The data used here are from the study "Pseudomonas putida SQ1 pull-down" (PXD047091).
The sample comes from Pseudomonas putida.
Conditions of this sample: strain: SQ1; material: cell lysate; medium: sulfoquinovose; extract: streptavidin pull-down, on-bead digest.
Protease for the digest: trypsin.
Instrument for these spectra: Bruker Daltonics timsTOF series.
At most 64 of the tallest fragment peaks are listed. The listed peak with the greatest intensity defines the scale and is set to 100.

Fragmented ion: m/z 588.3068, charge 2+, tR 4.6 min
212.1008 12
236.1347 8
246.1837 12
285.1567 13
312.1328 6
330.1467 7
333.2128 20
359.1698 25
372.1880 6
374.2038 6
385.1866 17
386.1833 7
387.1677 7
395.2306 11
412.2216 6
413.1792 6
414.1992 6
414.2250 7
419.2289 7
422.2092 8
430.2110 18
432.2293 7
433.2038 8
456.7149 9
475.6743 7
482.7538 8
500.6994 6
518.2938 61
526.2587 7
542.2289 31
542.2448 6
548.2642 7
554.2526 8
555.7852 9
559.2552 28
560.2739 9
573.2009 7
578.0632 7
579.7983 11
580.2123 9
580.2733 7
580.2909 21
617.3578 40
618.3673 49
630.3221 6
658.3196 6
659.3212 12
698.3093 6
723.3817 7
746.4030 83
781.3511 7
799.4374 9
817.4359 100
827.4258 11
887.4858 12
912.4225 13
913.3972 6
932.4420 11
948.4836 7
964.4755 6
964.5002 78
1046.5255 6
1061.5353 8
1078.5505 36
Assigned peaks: y2 +VK 246.1837, y3 +S 333.2128, y5 +GQ 518.2938, y6 +V 617.3578, y7 +E 746.4030, y8 +A 817.4359, y9 +F 964.5002, y9^2 482.7538, y10 +N 1078.5505, b2 +PN 212.1008, b3 +F 359.1698, b4 +A 430.2110, b5 +E 559.2552, b6 +V 658.3196, y8-18 799.4374, y10-17 1061.5353, b4-17 413.1792, b5-17 542.2289, b7-17 698.3093, b9-18 912.4225, b9-17 913.3972, a6 630.3221, precursor-17^2 579.7983, VGQ internal 285.1567, VGQS internal 372.1880, EVGQ internal 414.1992
Putative peptide: PNFAEVGQSVK (0.99)
PTMs: none
Formula: C52H82N14O17
Precursor mass error: +0.7 ppm
Backbone bonds with an ion: 8 of 10
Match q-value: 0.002
Precursor neutral mass: 1174.599 Da
Peptide ends: one end was not made by the enzyme